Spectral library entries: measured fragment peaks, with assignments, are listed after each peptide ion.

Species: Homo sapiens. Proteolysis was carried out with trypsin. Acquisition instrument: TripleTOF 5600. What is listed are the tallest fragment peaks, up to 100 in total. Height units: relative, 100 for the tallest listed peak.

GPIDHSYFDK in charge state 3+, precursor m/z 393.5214
84.083 <6> "imm. K-NH3"
86.095 <19> "imm. L/I"
110.070 <7> "imm. H"
120.078 <8> "imm. F"
127.086 <10> "a2"
129.102 <10> "y1-H2O"
130.089 <7> "y1-NH3"
136.074 <7> "imm. Y"
147.112 <11> "y1"
155.086 <7> "b2"
183.145 <5>
187.109 <71>
199.181 <34>
215.093 <7>
215.104 <19>
223.105 <7>
227.165 <7>
227.184 <7>
243.136 <5>
261.157 <11>
262.142 <7> "y2"
286.194 <35>
286.700 <9>
294.176 <7>
312.201 <12>
314.211 <5>
358.540 <5>
359.271 <5>
361.229 <9>
368.524 <7>
374.241 <11>
374.513 <14> "y9+++"
374.537 <7>
384.754 <6>
398.690 <13> "y6++"
409.223 <7> "y3"
447.192 <6> "y7-H2O++"
456.203 <12> "y7++"
473.306 <5>
474.330 <8>
483.753 <5>
501.251 <10>
512.749 <32> "y8++"
537.306 <9>
553.300 <7>
553.375 <5>
560.331 <51>
560.353 <64>
571.339 <5>
571.367 <29>
571.392 <100>
572.418 <7>
574.353 <6>
600.321 <7>
604.317 <6>
659.296 <11> "y5"
673.419 <9>
715.348 <6>
755.349 <11>
796.366 <7> "y6"
911.399 <7> "y7"
Est. probability: 0.99